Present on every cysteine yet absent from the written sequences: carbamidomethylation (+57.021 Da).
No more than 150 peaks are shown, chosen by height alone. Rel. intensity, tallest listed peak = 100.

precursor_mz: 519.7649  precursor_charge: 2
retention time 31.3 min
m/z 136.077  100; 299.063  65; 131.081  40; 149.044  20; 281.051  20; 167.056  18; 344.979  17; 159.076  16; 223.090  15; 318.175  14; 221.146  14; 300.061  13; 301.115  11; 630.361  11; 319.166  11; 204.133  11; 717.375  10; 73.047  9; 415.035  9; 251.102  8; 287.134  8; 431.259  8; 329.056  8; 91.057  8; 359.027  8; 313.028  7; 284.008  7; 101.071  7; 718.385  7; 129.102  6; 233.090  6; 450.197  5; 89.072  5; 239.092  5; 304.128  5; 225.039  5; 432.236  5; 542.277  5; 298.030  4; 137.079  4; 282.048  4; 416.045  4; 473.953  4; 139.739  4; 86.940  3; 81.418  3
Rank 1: SAYSAQINGK
Assignment confidence: high
Alternative assignments: none found
Modified residues: none | Mass error: +1.0 ppm | Intensity explained: 44% | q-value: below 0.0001 | Species: Streptococcus pneumoniae
Assignments: 101.07: immonium Q, 129.10: y_1-H2O+, 131.08: a_2+, 136.08: immonium Y, 137.08: immonium Y iso1, 159.08: b_2+, 204.13: y_2+, 287.13: int. SAQ, 304.13: b_3-H2O+, 318.18: y_3+, 431.26: y_4+, 450.20: int. YSAQ, 630.36: y_6+, 717.38: y_7+, 718.39: y_7+ iso1

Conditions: The study's record names Streptococcus pneumoniae TIGR4 and Streptococcus pneumoniae D39. Filtered lysates separated on Superdex 75 SEC; fractions 4-5 concentrated (10 kDa cutoff), run on 12% SDS-PAGE, Coomassie-stained bands excised and trypsin-digested; LC-MS/MS on Q Exactive HF. Proteins were cut into peptides with trypsin. Instrument for these spectra: Q Exactive HF.